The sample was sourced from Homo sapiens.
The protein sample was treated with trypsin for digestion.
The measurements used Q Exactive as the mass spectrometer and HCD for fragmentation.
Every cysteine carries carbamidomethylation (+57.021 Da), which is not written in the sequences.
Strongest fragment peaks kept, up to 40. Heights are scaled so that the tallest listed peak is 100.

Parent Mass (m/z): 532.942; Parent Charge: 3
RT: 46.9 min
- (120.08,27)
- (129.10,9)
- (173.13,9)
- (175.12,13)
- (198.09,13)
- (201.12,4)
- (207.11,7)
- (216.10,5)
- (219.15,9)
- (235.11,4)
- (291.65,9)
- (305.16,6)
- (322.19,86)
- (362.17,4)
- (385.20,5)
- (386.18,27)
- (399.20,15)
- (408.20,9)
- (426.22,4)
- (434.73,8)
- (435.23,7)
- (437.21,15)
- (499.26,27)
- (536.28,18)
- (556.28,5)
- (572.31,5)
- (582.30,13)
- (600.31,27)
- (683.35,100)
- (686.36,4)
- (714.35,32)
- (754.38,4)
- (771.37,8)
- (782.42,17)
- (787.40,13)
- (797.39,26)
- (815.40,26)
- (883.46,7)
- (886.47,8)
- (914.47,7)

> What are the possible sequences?
RGGDLTNTVFVDFR (confident, 99%)

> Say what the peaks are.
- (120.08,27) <immonium F>
- (129.10,9) <none>
- (173.13,9) <int TV-CO>
- (175.12,13) <y1>
- (198.09,13) <int TN-H2O>
- (201.12,4) <int TV>
- (207.11,7) <none>
- (216.10,5) <int TN>
- (219.15,9) <none>
- (235.11,4) <none>
- (291.65,9) <b6-H2O^2>
- (305.16,6) <y2-NH3>
- (322.19,86) <y2>
- (362.17,4) <int FVD>
- (385.20,5) <none>
- (386.18,27) <b4>
- (399.20,15) <b8-H2O^2>
- (408.20,9) <b8^2>
- (426.22,4) <none>
- (434.73,8) <none>
- (435.23,7) <none>
- (437.21,15) <y3>
- (499.26,27) <b5>
- (536.28,18) <y4>
- (556.28,5) <none>
- (572.31,5) <a6>
- (582.30,13) <b6-H2O>
- (600.31,27) <b6>
- (683.35,100) <y5>
- (686.36,4) <a7>
- (714.35,32) <b7>
- (754.38,4) <none>
- (771.37,8) <none>
- (782.42,17) <y6>
- (787.40,13) <a8>
- (797.39,26) <b8-H2O>
- (815.40,26) <b8>
- (883.46,7) <y7>
- (886.47,8) <a9>
- (914.47,7) <b9>

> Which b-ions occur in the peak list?
b4, b5, b6, b7, b8 and b9.

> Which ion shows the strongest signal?
What appears at m/z 683.35 is y5, namely the last 5 residues (FVDFR), charge 1+.

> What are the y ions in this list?
y1, y2, y3, y4, y5, y6 and y7.